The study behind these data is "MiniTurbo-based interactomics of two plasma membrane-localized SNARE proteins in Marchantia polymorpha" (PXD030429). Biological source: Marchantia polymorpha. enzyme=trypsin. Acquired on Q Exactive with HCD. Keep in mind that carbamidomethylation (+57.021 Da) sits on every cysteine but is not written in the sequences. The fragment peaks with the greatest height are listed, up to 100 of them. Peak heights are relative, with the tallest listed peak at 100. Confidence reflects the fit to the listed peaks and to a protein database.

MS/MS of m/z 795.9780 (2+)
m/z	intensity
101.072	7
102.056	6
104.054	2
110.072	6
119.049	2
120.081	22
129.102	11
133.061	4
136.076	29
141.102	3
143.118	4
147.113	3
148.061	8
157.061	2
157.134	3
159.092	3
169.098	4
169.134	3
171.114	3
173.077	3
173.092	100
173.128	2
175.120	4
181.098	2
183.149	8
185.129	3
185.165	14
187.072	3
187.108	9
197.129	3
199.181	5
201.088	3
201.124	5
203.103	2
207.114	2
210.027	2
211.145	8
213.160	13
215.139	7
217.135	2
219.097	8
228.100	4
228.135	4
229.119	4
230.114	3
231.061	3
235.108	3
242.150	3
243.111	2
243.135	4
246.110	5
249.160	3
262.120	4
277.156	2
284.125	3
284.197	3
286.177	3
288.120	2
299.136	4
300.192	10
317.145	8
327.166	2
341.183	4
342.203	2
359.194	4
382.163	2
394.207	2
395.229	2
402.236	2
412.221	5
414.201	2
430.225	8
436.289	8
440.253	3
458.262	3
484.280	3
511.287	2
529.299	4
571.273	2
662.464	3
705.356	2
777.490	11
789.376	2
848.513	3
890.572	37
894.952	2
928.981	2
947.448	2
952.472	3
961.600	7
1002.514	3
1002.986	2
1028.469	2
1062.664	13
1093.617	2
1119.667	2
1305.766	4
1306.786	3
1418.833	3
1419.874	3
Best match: LVSSAAPPLKLIDLPG (70%)
What each peak is: 173.092 = y2 | 185.165 = a2 | 213.160 = b2 | 228.100 = internal-SSA-H2O | 230.114 = internal-SAA | 246.110 = internal-SSA | 286.177 = y3 | 300.192 = b3 | 317.145 = internal-SSAA | 327.166 = internal-SAAP | 342.203 = internal-LID | 436.289 = internal-PPLK | 440.253 = b5-H2O | 458.262 = b5 | 511.287 = b6-H2O | 529.299 = b6 | 662.464 = internal-PPLKLI | 1062.664 = y10